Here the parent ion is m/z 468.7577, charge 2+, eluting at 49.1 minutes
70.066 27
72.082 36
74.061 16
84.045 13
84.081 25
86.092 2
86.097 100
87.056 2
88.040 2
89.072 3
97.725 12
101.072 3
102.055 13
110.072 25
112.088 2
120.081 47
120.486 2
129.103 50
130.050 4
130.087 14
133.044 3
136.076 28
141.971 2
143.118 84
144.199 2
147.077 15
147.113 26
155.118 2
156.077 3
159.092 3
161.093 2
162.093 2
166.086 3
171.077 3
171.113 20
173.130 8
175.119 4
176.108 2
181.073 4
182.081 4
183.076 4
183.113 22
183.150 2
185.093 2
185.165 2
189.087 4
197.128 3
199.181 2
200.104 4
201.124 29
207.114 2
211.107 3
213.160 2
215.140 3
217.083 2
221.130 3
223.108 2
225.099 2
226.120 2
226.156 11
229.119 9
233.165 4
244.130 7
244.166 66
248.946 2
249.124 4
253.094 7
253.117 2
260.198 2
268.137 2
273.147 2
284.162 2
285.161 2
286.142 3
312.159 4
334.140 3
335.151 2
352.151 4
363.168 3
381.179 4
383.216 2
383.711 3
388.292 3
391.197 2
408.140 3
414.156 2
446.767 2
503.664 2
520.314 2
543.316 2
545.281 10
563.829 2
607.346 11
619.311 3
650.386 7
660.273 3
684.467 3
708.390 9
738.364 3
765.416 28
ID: EVTSYIPK, firm, 98%
Modified residues: none
Molecular formula: C43H69N9O14
Theoretical neutral mass: 935.4964 Da
Mass error: +4.7 ppm
Bond coverage: 5 of 7
From protein: Cullin-associated NEDD8-dissociated protein 1 (NEMVEDRAFT_v1g128552, A7SR99)
Protein's organism: Nematostella vectensis
Neutral mass: 935.501 Da
Peaks accounted for: 70.066: immonium P, 72.082: immonium V, 74.061: immonium T, 84.045: immonium E-H2O, 84.081: immonium K-NH3, 86.097: immonium L/I, 102.055: a1, 129.103: y1-H2O, 130.087: y1-NH3, 136.076: immonium Y, 147.113: y1, 201.124: a2, 211.107: b2-H2O, 226.156: y2-H2O, 229.119: b2, 244.166: y2, 312.159: b3-H2O, 334.140: TSY-H2O internal, 352.151: TSY internal, 520.314: y4, 607.346: y5, 708.390: y6
Further peaks fit a co-eluting peptide: GLDFDKIK, 2+, precursor 468.27. Ions: 171.113: b2, 260.198: y2, 286.142: b3, 388.292: y3, 650.386: y5, 765.416: y6

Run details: Sample source (organism): Nematostella vectensis. Protease used: trypsin. Setup: Q Exactive, HCD.